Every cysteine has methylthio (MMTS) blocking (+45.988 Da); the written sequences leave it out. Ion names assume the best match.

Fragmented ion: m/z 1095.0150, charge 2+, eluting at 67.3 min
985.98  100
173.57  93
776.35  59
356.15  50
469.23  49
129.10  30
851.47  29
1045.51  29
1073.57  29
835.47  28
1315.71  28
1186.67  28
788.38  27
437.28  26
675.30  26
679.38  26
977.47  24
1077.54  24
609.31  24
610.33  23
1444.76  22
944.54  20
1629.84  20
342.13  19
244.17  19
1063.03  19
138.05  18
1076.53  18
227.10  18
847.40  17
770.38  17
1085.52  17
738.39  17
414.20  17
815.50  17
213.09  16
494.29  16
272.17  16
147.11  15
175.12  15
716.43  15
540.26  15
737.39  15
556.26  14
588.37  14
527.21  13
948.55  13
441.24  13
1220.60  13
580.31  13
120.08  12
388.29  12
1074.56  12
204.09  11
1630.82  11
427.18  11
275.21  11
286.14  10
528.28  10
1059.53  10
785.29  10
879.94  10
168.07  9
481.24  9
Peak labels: 985.98 y17^2+, 129.10 y1-H2O, 1073.57 y9, 1315.71 y11, 1186.67 y10, 977.47 y17-NH3^2+, 1444.76 y12, 944.54 y8, 1629.84 y14, 342.13 internal PDE, 815.50 y7, 147.11 y1, 716.43 y6, 588.37 y5, 527.21 internal PDEGQ, 388.29 y3, 275.21 y2, 528.28 y9-H2O^2+, 879.94 y15^2+
Best hit: MSPDEGQEELEEVQAELKK
P(correct): 99%
PTMs: none | Monoisotopic mass: 2188.0205 Da | Precursor error: -2.3 ppm | Matched intensity: 31% | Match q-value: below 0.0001 | Protein match: Putative divalent cation/proton antiporter TMEM165 (Tmem165, P52875) | Residues: 181-199 | Taxon: Mus musculus | Neutral mass: 2188.015 Da

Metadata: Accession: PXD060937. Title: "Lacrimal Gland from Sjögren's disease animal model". The sample analysed here came from Mus musculus. The sample: material: lacrimal gland; strain: BALB/c; health: healthy control; time: 38 weeks of age; extract: urea lysate, S-Trap tryptic digest. The protease used was trypsin. Instrument = Orbitrap Fusion ETD; fragmentation = HCD.